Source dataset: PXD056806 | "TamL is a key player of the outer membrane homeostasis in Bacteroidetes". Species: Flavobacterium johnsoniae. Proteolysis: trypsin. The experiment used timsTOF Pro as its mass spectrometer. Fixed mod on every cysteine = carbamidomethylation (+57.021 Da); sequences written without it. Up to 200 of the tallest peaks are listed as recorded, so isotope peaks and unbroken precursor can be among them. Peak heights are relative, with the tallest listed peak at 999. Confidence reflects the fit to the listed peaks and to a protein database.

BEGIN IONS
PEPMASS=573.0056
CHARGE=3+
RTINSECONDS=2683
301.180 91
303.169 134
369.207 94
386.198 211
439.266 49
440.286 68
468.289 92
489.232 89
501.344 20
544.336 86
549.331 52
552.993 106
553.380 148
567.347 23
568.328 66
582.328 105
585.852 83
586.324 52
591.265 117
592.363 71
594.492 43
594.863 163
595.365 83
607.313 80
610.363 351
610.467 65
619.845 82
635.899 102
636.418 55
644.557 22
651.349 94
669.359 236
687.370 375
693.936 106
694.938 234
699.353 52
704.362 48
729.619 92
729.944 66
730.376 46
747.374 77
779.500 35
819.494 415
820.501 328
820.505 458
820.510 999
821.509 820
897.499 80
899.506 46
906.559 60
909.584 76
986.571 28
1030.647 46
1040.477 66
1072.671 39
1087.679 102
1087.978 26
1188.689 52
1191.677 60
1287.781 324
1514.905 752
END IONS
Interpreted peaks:
y5	610.363
y7 +PL	820.505
y9 +PI	1030.647
y10 +G	1087.679
y10^2	544.336
y11 +T	1188.689
y11^2	594.863
y12 +V	1287.781
y13^2 +V	693.936
y15 +GA	1514.905
b8	687.370
b10 +PI	897.499
y5-H2O	592.363
y11-H2O^2	585.852
b8-H2O	669.359
y11^2 iso1	595.365
Suggested sequence: TTGAVVTGPIPLPTHKK
Reliability: 99%
Close rivals: nothing close
From protein: Small ribosomal subunit protein uS10 (rpsJ, A5FMY2) | Location: 30-46 | Protein's organism: Flavobacterium johnsoniae